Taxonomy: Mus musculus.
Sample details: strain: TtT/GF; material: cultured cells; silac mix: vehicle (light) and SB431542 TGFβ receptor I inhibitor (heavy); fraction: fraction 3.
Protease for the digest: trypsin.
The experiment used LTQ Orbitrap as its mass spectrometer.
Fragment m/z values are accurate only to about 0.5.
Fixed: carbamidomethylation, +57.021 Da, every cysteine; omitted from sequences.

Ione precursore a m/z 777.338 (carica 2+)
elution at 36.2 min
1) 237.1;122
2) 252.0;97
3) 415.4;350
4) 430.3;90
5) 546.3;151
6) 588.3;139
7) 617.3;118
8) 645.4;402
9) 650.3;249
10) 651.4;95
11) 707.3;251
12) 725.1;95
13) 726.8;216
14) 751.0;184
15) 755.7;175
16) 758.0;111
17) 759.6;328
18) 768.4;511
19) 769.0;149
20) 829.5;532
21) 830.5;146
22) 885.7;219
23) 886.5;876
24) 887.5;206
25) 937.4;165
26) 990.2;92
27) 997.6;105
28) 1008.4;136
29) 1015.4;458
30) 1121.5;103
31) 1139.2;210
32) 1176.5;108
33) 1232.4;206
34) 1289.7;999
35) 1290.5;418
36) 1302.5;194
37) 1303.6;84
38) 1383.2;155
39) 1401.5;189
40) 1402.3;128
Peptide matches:
1. TYGGCEGPDAMYVK(+6.02) (99%)
Molecular formula: C60[13C]6H98N16O23S2
Monoisotopic mass: 1552.6633 Da
Share of listed intensity explained: 81%
Backbone bonds with an ion: 12 of 13
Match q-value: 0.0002
From protein: Elongin-C (Eloc, P83940)
Position in protein: 7-20
Species: Mus musculus
Measured neutral mass: 1552.661 Da
Order not fixed by the main ion series: P8-D9
Fragment ions:
237.1  a2
252.0  y2
415.4  y3
546.3  y4
588.3  y10²⁺
617.3  y5
645.4  y12²⁺
650.3  b6-H2O
651.4  b6-H2O 13C
707.3  b7-H2O
725.1  b7
726.8  y13²⁺
768.4  parent-H2O²⁺
829.5  y7
830.5  y7 13C
886.5  y8
887.5  y8 13C
937.4  b9
1008.4  b10
1015.4  y9
1121.5  b11-H2O
1139.2  b11
1232.4  y11
1289.7  y12
1290.5  y12 13C
1302.5  b12
1303.6  b12 13C
1401.5  b13